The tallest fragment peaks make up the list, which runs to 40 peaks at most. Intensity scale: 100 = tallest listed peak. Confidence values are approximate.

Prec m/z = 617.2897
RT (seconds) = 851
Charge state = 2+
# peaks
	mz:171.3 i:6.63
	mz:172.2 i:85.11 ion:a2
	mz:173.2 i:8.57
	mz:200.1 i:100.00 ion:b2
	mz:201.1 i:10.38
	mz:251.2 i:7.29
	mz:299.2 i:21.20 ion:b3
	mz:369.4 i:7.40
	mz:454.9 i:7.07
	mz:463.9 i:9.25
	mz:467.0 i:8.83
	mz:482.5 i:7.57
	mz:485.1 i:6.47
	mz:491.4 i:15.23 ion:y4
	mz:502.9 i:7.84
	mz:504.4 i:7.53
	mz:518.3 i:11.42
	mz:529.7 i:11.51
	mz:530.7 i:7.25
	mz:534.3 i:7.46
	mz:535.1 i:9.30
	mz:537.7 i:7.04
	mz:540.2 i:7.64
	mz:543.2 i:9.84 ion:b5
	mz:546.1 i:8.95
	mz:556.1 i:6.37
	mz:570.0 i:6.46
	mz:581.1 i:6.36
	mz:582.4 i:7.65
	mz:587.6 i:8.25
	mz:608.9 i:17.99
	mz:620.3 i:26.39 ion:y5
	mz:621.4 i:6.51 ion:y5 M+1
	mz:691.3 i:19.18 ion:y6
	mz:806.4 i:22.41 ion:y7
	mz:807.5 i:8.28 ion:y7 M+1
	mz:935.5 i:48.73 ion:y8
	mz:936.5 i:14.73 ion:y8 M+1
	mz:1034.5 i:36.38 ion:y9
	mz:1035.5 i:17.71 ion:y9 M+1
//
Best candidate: [Carbamidomethyl]-AAVEDAETQSR
Confidence: 60%
Lower-ranked matches: none in contention

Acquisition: Sample origin: Methylorubrum extorquens PA1. Conditions of this sample: strain: PA1; material: bacterial cells. The digesting enzyme was trypsin. Instrument and fragmentation method: Orbitrap Fusion, HCD. Expect fragment mass errors of up to 0.5 m/z.